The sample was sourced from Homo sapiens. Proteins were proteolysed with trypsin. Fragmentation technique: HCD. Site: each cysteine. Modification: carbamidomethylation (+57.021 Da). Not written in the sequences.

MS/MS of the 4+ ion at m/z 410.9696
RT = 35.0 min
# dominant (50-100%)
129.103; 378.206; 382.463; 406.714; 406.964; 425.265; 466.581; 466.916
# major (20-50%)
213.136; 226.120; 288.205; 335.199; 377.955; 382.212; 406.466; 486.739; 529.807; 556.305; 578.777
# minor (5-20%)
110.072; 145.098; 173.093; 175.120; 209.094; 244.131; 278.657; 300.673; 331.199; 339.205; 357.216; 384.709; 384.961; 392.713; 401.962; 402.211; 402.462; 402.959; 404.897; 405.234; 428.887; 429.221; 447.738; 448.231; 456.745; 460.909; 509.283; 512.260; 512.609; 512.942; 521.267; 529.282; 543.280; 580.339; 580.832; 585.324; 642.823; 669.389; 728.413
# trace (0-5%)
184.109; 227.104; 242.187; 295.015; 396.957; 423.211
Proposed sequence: DKIKDEQDLMHIR
Estimated confidence: firm
Next best: -
Mods: none | Chemical formula: C69H117N21O23S | Explained intensity: 70% | Bonds covered: 12 of 12 | Protein match: NUAK family SNF1-like kinase 2 (NUAK2, Q9H093) | Position in protein: 86-98 | Species: Homo sapiens | Measured neutral mass: 1639.849 Da
What each peak is: immonium H = 110.072; y_1 = 175.120; y_3^2 = 213.136; b_2-H2O = 226.120; b_2-NH3 = 227.104; KI internal = 242.187; b_2 = 244.131; y_4^2 = 278.657; y_2 = 288.205; b_5^2 = 300.673; y_5^2 = 335.199; b_3-H2O = 339.205; b_3 = 357.216; y_12^4 = 382.212; y_12^4+i = 382.463; y_6^2 = 392.713; parent-H2O^4 = 406.466; parent-NH3^4 = 406.714; parent-NH3^4+i = 406.964; y_3 = 425.265; y_10^3 = 428.887; b_7^2 = 429.221; y_7-H2O^2 = 447.738; y_7-NH3^2 = 448.231; y_7^2 = 456.745; y_11^3 = 466.581; y_11^3+i = 466.916; b_8^2 = 486.739; y_12^3 = 509.283; y_8-H2O^2 = 512.260; y_8^2 = 521.267; b_9^2 = 543.280; y_4 = 556.305; y_9^2 = 578.777; y_10^2 = 642.823; y_5 = 669.389